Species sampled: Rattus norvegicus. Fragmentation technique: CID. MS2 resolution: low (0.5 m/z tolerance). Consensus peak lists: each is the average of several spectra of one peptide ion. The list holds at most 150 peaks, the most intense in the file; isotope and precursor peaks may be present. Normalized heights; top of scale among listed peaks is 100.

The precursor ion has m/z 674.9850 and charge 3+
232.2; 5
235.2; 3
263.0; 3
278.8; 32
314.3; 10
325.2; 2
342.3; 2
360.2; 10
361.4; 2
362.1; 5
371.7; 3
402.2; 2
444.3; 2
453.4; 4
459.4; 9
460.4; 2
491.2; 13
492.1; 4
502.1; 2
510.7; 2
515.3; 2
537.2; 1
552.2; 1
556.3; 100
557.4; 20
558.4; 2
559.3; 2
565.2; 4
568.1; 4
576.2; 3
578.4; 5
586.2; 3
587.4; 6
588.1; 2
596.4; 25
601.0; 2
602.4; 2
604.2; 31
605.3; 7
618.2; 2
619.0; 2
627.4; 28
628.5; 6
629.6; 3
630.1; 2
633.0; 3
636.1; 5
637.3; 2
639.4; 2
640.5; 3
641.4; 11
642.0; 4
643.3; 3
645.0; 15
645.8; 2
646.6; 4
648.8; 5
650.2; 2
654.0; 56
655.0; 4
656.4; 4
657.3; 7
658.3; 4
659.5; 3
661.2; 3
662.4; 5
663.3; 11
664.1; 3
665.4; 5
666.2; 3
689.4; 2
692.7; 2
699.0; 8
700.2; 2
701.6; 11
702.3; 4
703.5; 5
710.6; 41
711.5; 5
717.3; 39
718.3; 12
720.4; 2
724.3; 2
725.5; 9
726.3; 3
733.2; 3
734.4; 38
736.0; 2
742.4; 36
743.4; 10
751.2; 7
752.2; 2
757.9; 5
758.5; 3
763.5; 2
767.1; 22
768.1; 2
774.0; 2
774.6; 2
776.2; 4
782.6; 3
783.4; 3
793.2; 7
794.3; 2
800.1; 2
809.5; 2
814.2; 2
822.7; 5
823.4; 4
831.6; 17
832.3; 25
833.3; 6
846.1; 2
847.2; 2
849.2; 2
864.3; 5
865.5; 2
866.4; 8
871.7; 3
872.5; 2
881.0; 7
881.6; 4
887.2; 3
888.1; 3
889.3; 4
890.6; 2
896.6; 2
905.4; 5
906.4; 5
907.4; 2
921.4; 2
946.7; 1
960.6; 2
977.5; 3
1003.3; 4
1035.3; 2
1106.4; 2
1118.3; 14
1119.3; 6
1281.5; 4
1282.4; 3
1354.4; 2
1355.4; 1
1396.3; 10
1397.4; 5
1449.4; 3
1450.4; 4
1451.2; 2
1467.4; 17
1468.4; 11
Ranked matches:
1) DFVEILDGNDYDAPVQGR: high
Modified residues: none; Formula: C88H131N23O32; Theoretical neutral mass: 2021.9330 Da; Matched intensity: 68%; Source protein: Cubilin (Cubn, O70244); Position in protein: 1678-1695; Protein's organism: Rattus norvegicus
Peak identities: 556.3 y5 | 654.0 y12^2+ | 710.6 y13^2+ | 717.3 b6 | 734.4 b13^2+ | 742.4 y7 | 278.8 y5^2+ | 604.2 b5 | 627.4 y6 | 596.4 y11^2+ | 832.3 b7 or b15^2+ | 767.1 y14^2+ | 557.4 y5 M+1 | 1467.4 b13 | 831.6 y15^2+ | 645.0 y12-H2O^2+ | 1118.3 b10 | 491.2 b4 | 718.3 b6 M+1 | 1468.4 b13 M+1 | 641.4 b11^2+ | 701.6 y13-H2O^2+ or y13-NH3^2+ | 360.2 y3 | 314.3 y6^2+ | 743.4 y7 M+1 | 1396.3 b12 | 725.5 b13-H2O^2+ or y7-NH3 | 459.4 y4 | 605.3 b5 M+1 | 628.5 y6 M+1 | 1119.3 b10 M+1 | 1397.4 b12 M+1 | 905.4 y8 | 362.1 b3 | 232.2 y2 | 492.1 b4 M+1 | 1281.5 b11 | 889.3 b8 | 263.0 b2 | 1282.4 b11 M+1 | 361.4 y3 M+1 | 460.4 y4 M+1